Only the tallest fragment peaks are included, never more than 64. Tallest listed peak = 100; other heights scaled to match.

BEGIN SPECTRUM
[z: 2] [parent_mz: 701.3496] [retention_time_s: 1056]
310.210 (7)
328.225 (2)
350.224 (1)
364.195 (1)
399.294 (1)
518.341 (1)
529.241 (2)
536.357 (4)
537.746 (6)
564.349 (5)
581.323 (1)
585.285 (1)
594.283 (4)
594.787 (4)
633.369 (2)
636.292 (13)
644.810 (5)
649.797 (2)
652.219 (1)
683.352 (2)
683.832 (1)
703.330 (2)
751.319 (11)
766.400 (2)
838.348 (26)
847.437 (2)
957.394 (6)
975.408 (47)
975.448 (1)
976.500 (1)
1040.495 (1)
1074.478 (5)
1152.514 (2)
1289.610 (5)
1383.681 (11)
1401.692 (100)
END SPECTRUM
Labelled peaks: b3-H2O at 310.210; b3 at 328.225; a5 at 536.357; y10²⁺ at 537.746; b5 at 564.349; y11-H2O²⁺ at 585.285; y11²⁺ at 594.283; y11²⁺ M+1 at 594.787; b6-H2O at 633.369; y6 at 636.292; y12²⁺ at 644.810; y7 at 751.319; b7 at 766.400; y8 at 838.348; y9-H2O at 957.394; y9 at 975.408; y10 at 1074.478; prec at 1401.692
Best hit: LTLVHSDGSETSR
P(correct): 0.99
Modified residues: none | Molecular formula: C57H96N18O23 | Calculated mass: 1400.6896 Da | Precursor mass error: -3.5 ppm | Intensity explained: 86% | Bond coverage: 7 of 12 | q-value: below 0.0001

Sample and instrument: The peptides result from digestion with trypsin. MS instrument: timsTOF Pro.